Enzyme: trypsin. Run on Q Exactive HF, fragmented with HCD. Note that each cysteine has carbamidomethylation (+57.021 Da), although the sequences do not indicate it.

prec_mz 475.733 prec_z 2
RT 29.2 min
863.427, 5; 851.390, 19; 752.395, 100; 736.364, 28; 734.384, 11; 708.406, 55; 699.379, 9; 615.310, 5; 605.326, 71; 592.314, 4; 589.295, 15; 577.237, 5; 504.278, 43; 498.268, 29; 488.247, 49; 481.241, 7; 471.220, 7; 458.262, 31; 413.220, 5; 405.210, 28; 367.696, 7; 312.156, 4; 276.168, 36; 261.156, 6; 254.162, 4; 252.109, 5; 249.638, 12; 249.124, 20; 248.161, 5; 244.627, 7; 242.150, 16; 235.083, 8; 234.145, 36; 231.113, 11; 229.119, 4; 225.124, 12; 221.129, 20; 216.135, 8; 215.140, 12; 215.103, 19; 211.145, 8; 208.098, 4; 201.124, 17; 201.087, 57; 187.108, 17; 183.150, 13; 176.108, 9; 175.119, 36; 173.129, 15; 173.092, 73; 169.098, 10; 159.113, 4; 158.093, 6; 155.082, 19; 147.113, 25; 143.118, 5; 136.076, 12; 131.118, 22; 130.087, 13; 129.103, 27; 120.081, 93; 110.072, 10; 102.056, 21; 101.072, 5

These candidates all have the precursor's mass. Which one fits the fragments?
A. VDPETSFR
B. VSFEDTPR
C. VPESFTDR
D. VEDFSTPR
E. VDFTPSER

Select E (VDFTPSER). The number of matched b and y ions is 5 for A, 5 for B, 2 for C, 3 for D and 7 for E.

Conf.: 0.99
Annotated peaks: 120.081 is F immonium, 488.247 is y4, 175.119 is y1, 736.364 is y6, 102.056 is E immonium, 851.390 is y7, 215.103 is b2, 187.108 is a2, 589.295 is y5, 244.627 is y4²⁺, 471.220 is y4-NH3, 158.093 is y1-NH3